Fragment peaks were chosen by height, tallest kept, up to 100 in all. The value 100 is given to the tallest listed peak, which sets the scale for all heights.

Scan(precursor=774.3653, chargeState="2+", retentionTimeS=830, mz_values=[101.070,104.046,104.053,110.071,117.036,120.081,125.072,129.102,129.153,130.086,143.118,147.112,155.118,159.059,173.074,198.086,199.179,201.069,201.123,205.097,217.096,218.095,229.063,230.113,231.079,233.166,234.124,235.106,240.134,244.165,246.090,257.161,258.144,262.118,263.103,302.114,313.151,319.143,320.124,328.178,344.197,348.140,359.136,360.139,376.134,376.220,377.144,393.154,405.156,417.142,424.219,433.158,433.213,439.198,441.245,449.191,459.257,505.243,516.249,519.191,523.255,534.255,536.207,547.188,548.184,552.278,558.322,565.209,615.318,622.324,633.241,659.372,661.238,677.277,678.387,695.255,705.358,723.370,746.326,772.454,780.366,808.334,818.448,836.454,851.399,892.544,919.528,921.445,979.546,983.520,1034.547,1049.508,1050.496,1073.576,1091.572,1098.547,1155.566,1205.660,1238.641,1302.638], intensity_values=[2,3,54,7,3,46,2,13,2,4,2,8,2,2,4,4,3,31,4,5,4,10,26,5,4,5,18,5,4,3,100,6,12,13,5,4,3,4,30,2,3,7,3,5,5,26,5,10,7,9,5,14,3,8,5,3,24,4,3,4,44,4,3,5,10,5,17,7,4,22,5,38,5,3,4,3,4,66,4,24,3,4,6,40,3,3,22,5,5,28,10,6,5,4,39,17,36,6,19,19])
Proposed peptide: MNFGDFLTVM(ox)TQK
Confidence in the match: 99%
Elemental formula: C68H106N16O21S2
Share of listed intensity explained: 79%
Bond coverage: 10 of 12
Measured neutral mass: 1546.716 Da
Order taken from the database: M1-N2, T11-Q12
Peak assignments: immonium Q (101.070), immonium M (104.053), immonium F (120.081), y1-H2O (129.102), y1-NH3 (130.086), y1 (147.112), TV internal (201.123), FG internal (205.097), a2 (218.095), b2-NH3 (229.063), TQ internal (230.113), NF-CO internal (234.124), DF-CO internal (235.106), b2 (246.090), y2-H2O (257.161), y2-NH3 (258.144), NF internal (262.118), DF internal (263.103), FGD internal (320.124), b3-NH3 (376.134), y3 (376.220), b3 (393.154), b4-NH3 (433.158), y4-CH4SO (459.257), y4-H2O (505.243), y4 (523.255), b5-NH3 (548.184), y5-CH4SO (558.322), b5 (565.209), y5 (622.324), y6-CH4SO (659.372), b6-NH3 (695.255), y6-H2O (705.358), y6 (723.370), y7-CH4SO (772.454), b7-NH3 (808.334), y7-H2O (818.448), y7 (836.454), y8-CH4SO (919.528), y8 (983.520), y9-CH4SO (1034.547), y10-CH4SO (1091.572), y9 (1098.547), y10 (1155.566), y11-CH4SO (1238.641), y11 (1302.638)

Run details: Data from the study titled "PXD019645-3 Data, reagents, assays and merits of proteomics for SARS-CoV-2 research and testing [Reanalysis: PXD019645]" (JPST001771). The study provides deep proteomes of cell line models used in SARS-CoV-2 research (Calu-3, Caco-2, ACE2-transfected A549, Vero E6) and follows proteome changes upon SARS-CoV-2 infection of Vero E6 cells. It also builds spectral libraries for DIA and PRM assays of viral proteins. Experimental condition: material: cells. Enzyme: trypsin. Acquired on Orbitrap Fusion Lumos.